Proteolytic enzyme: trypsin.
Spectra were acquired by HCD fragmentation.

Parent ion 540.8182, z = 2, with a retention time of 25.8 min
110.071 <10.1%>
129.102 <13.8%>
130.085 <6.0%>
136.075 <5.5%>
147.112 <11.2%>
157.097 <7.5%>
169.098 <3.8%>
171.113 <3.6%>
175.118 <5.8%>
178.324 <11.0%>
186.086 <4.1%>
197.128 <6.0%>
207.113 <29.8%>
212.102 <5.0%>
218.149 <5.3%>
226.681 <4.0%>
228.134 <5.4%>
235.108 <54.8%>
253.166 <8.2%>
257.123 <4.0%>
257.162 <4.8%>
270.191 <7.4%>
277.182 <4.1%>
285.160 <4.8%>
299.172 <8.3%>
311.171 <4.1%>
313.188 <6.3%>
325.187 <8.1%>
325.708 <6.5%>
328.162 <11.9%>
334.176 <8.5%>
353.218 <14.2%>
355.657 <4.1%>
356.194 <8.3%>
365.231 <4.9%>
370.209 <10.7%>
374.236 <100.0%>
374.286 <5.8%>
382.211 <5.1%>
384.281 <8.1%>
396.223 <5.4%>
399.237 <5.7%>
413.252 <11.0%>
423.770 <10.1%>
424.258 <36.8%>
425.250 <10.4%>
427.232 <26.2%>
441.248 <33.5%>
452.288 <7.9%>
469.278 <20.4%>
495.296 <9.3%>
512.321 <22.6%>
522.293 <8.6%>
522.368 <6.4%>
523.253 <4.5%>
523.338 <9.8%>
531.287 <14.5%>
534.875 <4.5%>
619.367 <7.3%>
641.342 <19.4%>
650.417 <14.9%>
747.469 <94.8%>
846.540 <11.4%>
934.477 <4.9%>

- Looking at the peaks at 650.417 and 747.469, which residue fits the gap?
  Measured gap 97.052 versus residue mass 97.053: a match to proline (P).

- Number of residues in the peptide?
  Number of residues: 9.

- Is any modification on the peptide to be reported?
  No.

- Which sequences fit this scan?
  AYVPPHLRK, 98%

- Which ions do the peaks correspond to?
  y6++ at 374.236, y6 at 747.469, b2 at 235.108, a2 at 207.113, y5 at 650.417, y1-H2O at 129.102, y7 at 846.540, y1 at 147.112, imm. H at 110.071, y7++ at 423.770, b3 at 334.176, int(LR) at 270.191, y5++ at 325.708, int(VP) at 197.128, y1-NH3 at 130.085, imm. Y at 136.075, y4++ at 277.182

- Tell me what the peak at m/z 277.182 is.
  m/z 277.182 is y4++: the last 4 residues (HLRK), charge 2+.